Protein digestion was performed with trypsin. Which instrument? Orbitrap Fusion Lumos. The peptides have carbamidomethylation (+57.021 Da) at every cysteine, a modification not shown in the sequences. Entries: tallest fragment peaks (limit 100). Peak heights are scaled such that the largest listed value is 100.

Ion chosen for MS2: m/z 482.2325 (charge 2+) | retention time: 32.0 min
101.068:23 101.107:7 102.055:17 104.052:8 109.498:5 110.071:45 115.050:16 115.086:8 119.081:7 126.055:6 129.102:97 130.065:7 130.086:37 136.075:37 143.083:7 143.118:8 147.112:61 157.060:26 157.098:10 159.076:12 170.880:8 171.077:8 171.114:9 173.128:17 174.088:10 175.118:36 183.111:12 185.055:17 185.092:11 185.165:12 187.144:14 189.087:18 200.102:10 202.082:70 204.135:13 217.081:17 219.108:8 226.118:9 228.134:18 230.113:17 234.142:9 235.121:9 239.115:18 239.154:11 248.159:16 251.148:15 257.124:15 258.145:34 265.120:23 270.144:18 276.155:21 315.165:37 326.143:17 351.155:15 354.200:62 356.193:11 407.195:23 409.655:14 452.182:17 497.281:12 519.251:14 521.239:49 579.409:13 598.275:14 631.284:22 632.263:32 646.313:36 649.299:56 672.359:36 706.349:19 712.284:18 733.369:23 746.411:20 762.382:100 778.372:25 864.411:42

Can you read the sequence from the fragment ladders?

The precursor appears at m/z 482.2325 with charge 2+; its neutral mass is 962.450 Da.

y series | from C-terminus | start H2O + H+ (19.018):
y1 147.112: +128.094 = K
y2 276.155: +129.043 = E
y3 407.195: +131.040 = M
y4 521.239: +114.044 = N
y5 649.299: +128.060 = Q
y6 762.382: +113.083 = L/I
Step from the last y ion to MH+: 201.08 = a gap that could be N + S

b series, N-terminal residue first, counted from a proton (1.007):
b2 202.082: +201.075 = a gap that could be N + S
b3 315.165: +113.083 = L/I

So far the sequence reads {201.075}LQNMEK, with masses in place of the unread parts. L = Leu or Ile.

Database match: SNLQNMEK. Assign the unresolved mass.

SN accounts for the 201.075 gap (calc. 201.075).
Peptide mass: 962.449 Da (calculated).

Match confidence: near certain, 99%
Annotated peaks:
- 101.11: immonium K
- 102.06: immonium E
- 104.05: immonium M
- 129.10: y1-H2O
- 130.09: y1-NH3
- 147.11: y1
- 174.09: a2
- 185.06: b2-NH3
- 202.08: b2
- 258.15: y2-H2O
- 276.16: y2
- 315.17: b3
- 356.19: int(NLQ)
- 407.20: y3
- 521.24: y4
- 631.28: y5-H2O
- 632.26: y5-NH3
- 649.30: y5
- 762.38: y6